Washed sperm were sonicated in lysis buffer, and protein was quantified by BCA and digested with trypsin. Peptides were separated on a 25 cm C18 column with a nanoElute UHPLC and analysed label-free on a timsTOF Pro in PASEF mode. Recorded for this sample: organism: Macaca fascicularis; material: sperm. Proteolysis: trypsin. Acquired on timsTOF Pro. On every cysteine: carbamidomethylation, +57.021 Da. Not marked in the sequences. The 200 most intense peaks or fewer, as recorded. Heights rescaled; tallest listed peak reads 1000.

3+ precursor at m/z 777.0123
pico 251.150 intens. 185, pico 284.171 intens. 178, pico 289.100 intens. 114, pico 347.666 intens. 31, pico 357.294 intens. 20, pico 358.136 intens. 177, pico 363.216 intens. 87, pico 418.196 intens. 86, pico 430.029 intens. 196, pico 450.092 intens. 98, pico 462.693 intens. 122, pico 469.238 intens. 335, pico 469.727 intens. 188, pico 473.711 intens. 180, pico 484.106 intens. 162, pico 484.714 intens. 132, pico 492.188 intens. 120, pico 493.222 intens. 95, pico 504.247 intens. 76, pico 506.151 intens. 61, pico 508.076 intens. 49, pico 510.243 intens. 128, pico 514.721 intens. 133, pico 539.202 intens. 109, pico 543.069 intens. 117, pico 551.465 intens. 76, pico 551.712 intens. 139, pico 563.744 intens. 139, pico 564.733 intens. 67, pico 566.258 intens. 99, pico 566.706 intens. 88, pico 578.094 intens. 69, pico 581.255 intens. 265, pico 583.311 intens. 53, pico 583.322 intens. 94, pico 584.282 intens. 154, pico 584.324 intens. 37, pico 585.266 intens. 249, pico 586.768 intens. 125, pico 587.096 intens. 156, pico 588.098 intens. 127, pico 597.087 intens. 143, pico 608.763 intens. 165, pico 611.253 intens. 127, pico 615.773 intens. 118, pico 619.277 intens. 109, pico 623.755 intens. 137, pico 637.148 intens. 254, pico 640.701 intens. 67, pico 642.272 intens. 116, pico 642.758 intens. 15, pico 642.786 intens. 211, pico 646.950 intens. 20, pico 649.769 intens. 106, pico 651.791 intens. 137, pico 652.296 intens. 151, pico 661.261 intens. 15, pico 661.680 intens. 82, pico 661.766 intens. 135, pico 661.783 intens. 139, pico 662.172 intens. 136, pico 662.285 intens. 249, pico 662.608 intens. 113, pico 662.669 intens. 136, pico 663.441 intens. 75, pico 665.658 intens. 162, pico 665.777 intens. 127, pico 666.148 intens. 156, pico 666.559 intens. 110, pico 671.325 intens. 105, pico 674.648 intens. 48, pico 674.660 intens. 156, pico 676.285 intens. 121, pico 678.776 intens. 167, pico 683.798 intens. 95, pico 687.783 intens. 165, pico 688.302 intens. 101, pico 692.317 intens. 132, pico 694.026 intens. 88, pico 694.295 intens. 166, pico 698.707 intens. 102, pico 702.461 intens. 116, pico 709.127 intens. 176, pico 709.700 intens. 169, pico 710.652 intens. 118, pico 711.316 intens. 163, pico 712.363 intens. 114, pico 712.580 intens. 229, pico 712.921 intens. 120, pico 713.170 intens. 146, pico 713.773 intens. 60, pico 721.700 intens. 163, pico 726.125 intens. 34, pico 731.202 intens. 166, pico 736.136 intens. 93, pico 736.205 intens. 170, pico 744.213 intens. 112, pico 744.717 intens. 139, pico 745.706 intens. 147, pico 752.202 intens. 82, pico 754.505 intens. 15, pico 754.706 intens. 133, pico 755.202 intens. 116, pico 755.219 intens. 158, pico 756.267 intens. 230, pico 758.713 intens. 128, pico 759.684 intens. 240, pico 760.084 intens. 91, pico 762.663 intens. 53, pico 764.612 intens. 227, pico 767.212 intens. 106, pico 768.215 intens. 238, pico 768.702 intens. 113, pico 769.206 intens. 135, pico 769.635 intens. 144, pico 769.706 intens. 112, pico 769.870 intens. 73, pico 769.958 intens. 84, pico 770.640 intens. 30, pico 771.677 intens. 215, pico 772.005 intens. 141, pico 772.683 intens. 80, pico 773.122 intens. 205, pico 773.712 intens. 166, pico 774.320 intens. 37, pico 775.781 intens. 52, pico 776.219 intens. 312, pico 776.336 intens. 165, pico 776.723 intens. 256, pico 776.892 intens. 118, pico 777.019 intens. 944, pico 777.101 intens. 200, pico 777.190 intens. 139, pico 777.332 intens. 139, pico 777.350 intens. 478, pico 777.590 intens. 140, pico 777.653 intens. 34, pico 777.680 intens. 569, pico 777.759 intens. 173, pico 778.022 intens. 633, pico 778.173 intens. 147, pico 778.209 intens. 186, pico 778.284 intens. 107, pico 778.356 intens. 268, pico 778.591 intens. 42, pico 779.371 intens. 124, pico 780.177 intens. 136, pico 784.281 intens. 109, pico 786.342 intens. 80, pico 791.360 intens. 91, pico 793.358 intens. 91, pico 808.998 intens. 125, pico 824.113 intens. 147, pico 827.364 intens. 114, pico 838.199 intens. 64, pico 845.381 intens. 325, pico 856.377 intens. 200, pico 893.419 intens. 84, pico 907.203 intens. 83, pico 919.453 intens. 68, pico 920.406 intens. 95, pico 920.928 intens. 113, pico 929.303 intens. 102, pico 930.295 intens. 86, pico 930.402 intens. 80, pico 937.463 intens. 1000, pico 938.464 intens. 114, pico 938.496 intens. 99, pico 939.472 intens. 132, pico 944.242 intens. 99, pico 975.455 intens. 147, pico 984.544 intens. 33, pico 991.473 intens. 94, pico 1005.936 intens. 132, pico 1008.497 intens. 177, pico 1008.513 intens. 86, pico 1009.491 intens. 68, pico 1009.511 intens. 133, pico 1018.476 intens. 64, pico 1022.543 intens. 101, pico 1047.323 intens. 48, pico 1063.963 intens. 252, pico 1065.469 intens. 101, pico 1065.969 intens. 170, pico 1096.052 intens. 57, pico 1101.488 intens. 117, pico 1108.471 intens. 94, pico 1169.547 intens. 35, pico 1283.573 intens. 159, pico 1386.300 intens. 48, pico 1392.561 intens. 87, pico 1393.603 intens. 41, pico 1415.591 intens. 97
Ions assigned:
284.171,y2
469.238,y8++
473.711,b8++
581.255,b10++
583.311,y5
619.277,b5
661.261,b11++
683.798,y12-NH3++
687.783,b12-H2O++
692.317,y12++
712.363,y6
777.019,precursor+++
827.364,b7-H2O
845.381,b7
919.453,y8-H2O
937.463,y8
938.464,y8 M+1
939.472,y8 M+2
975.455,y17-NH3++
991.473,y9-NH3
1008.497,y9
1063.963,y18++
1392.561,b12
Candidate sequences:
  TTCQKPETTNCAPQEGELHK (prob. 90%)
Modifications: only the fixed ones; Molecular formula: C94H153N29O36S2; Matched intensity: 19%; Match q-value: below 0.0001; Measured neutral mass: 2328.015 Da; Order taken from the database: C3-K5, P6-E7, T9-N10, P13-Q14, G16-L18, H19-K20